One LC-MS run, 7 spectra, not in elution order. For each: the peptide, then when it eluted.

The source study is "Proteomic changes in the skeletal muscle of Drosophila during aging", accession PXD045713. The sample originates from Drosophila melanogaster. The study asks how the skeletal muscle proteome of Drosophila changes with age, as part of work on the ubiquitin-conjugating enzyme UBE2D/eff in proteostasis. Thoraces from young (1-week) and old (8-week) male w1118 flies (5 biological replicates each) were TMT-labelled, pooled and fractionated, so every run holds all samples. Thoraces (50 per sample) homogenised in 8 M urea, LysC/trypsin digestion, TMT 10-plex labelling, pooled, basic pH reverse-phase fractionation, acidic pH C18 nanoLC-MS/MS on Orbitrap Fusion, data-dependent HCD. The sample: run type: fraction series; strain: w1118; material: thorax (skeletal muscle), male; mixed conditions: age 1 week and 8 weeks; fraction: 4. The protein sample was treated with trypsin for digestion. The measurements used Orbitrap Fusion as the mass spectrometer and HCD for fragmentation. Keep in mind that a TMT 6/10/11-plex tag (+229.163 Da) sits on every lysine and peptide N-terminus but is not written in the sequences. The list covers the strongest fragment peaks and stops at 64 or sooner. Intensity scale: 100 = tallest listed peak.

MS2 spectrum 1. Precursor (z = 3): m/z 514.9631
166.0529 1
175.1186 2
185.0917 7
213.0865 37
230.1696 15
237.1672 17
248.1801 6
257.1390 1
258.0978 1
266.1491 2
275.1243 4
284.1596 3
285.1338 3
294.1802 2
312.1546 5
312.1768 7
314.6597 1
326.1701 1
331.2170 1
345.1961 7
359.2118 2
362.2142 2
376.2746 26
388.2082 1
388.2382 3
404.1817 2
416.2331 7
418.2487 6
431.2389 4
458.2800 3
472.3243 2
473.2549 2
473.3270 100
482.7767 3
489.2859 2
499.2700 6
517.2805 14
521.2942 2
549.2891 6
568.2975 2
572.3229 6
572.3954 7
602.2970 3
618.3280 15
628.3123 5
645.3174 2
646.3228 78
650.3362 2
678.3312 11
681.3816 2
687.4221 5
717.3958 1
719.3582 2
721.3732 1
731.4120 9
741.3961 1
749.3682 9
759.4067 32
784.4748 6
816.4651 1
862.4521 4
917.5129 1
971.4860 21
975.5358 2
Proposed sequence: DATELPDVPK, near certain
Identified fragments: {"internal PD-CO": 185.0917, "internal PD": 213.0865, "cleaved tag": 230.1696, "y2(2+)": 237.1672, "internal PDV": 312.1546, "internal LPD": 326.1701, "b1": 345.1961, "y1": 376.2746, "a2": 388.2382, "b2": 416.2331, "y2": 473.3270, "a3": 489.2859, "b3-H2O": 499.2700, "b3": 517.2805, "y3": 572.3954, "a4": 618.3280, "b4-H2O": 628.3123, "b4": 646.3228, "y4": 687.4221, "a5": 731.4120, "b5-H2O": 741.3961, "b5": 759.4067, "y5": 784.4748, "b7": 971.4860}
Retention time: 58.5 min

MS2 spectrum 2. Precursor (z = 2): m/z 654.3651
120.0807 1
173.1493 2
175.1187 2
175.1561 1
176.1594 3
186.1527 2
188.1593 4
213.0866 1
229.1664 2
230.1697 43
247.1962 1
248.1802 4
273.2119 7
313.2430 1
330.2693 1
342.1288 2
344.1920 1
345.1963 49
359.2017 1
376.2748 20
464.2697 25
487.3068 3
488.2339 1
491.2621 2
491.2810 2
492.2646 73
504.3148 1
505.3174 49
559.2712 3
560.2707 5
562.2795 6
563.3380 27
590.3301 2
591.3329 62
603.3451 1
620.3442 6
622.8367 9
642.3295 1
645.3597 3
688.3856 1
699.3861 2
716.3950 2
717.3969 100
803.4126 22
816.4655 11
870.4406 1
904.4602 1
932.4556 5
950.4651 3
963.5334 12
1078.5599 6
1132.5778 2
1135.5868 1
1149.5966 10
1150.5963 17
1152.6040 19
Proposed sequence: DFVPDEK, near certain
Identified fragments: {"Imm-F": 120.0807, "internal PD": 213.0866, "cleaved tag": 230.1697, "internal PDE": 342.1288, "b1": 345.1963, "y4(2+)": 359.2017, "y1": 376.2748, "a2": 464.2697, "y2-H2O": 487.3068, "b2": 492.2646, "y2": 505.3174, "a3": 563.3380, "b3": 591.3329, "y3": 620.3442, "precursor-H2O(2+)": 645.3597, "b4": 688.3856, "y4-H2O": 699.3861, "y4": 717.3969, "b5": 803.4126, "y5": 816.4655, "a6": 904.4602, "b6": 932.4556, "y6": 963.5334}
Retention time: 50.5 min

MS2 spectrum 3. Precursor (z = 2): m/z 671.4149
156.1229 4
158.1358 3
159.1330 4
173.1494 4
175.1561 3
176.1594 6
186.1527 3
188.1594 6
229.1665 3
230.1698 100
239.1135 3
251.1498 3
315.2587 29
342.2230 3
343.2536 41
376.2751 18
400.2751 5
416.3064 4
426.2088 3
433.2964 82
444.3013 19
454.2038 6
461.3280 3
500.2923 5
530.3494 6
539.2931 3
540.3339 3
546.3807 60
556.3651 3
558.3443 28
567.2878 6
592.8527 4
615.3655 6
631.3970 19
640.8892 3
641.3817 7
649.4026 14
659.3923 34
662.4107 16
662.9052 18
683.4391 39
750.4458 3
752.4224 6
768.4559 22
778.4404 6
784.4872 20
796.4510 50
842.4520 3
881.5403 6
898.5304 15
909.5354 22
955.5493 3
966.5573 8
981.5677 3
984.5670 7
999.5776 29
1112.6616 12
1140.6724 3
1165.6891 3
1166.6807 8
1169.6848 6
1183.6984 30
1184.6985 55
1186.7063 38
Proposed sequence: LTNTHLGK, near certain
Identified fragments: {"cleaved tag": 230.1698, "internal TH": 239.1135, "internal HL": 251.1498, "a1": 315.2587, "y4(2+)": 342.2230, "b1": 343.2536, "y1": 376.2751, "a2": 416.3064, "y2": 433.2964, "b2": 444.3013, "internal TNTH": 454.2038, "y7(2+)": 500.2923, "a3": 530.3494, "b3-H2O": 540.3339, "y3": 546.3807, "b3": 558.3443, "a4": 631.3970, "b4-H2O": 641.3817, "b4": 659.3923, "precursor-H2O(2+)": 662.4107, "precursor-NH3(2+)": 662.9052, "y4": 683.4391, "a5": 768.4559, "b5-H2O": 778.4404, "y5": 784.4872, "b5": 796.4510, "a6": 881.5403, "y6": 898.5304, "b6": 909.5354, "b7": 966.5573, "y7-H2O": 981.5677, "y7": 999.5776}
Retention time: 37.5 min

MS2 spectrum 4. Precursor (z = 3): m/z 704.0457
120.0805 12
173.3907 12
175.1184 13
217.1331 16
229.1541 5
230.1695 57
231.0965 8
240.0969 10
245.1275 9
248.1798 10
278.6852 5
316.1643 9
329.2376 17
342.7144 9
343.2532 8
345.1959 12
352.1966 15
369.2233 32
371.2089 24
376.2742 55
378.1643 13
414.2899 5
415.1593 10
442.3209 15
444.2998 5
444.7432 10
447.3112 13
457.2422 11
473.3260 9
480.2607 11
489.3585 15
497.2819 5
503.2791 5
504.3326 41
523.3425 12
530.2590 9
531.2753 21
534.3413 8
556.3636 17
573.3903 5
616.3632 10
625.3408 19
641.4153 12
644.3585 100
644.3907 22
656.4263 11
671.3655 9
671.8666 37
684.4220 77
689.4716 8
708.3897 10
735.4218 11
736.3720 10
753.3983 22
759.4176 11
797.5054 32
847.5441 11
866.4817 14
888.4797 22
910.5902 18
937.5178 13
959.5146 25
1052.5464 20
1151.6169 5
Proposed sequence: DWLPFAVDALQQQPPR, near certain
Identified fragments: {"Imm-F": 120.0805, "y1": 175.1184, "cleaved tag": 230.1695, "internal PFA": 316.1643, "b1": 345.1959, "y3-NH3": 352.1966, "y3": 369.2233, "y4": 497.2819, "a2": 503.2791, "internal PFAVD": 530.2590, "b2": 531.2753, "a3": 616.3632, "y5": 625.3408, "b3": 644.3585, "y6-NH3": 736.3720, "y6": 753.3983, "y7": 866.4817, "b5": 888.4797, "y8": 937.5178, "b6": 959.5146, "y9": 1052.5464, "y10": 1151.6169}
Retention time: 130.2 min

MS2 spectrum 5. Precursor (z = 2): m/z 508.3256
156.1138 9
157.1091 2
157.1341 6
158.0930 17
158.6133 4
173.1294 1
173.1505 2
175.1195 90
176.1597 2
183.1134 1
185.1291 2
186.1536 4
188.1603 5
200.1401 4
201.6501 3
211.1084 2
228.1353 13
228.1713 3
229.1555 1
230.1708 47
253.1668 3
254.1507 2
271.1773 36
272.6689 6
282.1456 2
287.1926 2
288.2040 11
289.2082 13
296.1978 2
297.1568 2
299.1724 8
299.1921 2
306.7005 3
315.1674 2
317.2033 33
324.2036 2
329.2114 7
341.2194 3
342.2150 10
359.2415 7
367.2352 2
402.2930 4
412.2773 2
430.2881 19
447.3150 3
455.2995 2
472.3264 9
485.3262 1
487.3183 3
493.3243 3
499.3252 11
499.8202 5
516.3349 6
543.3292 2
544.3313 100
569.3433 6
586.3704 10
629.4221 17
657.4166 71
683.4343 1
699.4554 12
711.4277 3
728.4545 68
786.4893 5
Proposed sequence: SLNLALR, near certain
Identified fragments: {"y1-H2O": 157.1091, "internal LA-CO": 157.1341, "y1-NH3": 158.0930, "y1": 175.1195, "internal LA": 185.1291, "internal LN-CO": 200.1401, "internal LN": 228.1353, "cleaved tag": 230.1708, "y2-NH3": 271.1773, "y2": 288.2040, "a1": 289.2082, "internal NLA": 299.1724, "b1": 317.2033, "internal LNL": 341.2194, "y3-NH3": 342.2150, "y3": 359.2415, "a2": 402.2930, "b2-H2O": 412.2773, "b2": 430.2881, "y4-NH3": 455.2995, "y4": 472.3264, "precursor-H2O(2+)": 499.3252, "precursor-NH3(2+)": 499.8202, "a3": 516.3349, "b3": 544.3313, "y5-NH3": 569.3433, "y5": 586.3704, "a4": 629.4221, "b4": 657.4166, "y6": 699.4554, "b5-NH3": 711.4277, "b5": 728.4545}
Retention time: 59.0 min

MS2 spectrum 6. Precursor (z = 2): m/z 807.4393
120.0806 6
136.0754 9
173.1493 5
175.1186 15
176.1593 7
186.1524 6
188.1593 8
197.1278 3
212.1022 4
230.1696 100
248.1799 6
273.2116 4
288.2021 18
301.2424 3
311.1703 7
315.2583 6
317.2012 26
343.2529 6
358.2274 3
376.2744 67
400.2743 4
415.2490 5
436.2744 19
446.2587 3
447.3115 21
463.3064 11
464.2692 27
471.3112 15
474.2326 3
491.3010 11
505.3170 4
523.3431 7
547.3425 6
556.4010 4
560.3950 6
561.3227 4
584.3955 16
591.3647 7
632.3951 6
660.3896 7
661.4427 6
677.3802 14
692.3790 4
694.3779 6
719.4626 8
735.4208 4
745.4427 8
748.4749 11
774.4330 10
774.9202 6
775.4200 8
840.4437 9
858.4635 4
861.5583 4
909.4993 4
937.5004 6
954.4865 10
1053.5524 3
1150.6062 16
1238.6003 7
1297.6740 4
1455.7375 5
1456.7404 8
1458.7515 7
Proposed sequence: SFPVNYWDK, near certain
Identified fragments: {"Imm-F": 120.0806, "Imm-Y": 136.0754, "cleaved tag": 230.1696, "internal PVN": 311.1703, "b1": 317.2012, "y1": 376.2744, "a2": 436.2744, "b2-H2O": 446.2587, "b2": 464.2692, "internal PVNY": 474.2326, "y2": 491.3010, "b3": 561.3227, "a4": 632.3951, "b4": 660.3896, "y3": 677.3802, "b5": 774.4330, "y4": 840.4437, "a6": 909.4993, "b6": 937.5004, "y5": 954.4865, "y6": 1053.5524, "y7": 1150.6062, "b8": 1238.6003, "y8": 1297.6740}
Retention time: 87.1 min

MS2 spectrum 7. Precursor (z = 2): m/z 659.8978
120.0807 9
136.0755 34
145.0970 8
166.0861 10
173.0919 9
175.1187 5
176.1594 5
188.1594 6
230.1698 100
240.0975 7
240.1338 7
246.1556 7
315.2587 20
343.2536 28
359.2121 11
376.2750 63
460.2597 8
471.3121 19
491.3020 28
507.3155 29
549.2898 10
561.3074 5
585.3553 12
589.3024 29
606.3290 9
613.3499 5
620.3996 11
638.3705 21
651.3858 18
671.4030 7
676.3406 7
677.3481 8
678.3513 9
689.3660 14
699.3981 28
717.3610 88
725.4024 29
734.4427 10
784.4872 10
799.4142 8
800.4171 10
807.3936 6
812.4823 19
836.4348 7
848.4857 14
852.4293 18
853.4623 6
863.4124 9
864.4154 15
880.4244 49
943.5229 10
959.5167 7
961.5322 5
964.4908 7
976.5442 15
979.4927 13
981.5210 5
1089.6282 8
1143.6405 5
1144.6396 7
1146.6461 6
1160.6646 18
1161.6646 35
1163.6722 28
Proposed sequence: LQNNIMK, near certain
Identified fragments: {"cleaved tag": 230.1698, "a1": 315.2587, "b1": 343.2536, "y4-NH3(2+)": 359.2121, "y1": 376.2750, "b2": 471.3121, "y2": 507.3155, "b3": 585.3553, "y3": 620.3996, "precursor-NH3(2+)": 651.3858, "a4": 671.4030, "b4": 699.3981, "y4": 734.4427, "a5": 784.4872, "b5": 812.4823, "y5": 848.4857, "b6": 943.5229, "y6-NH3": 959.5167, "y6": 976.5442}
Retention time: 52.3 min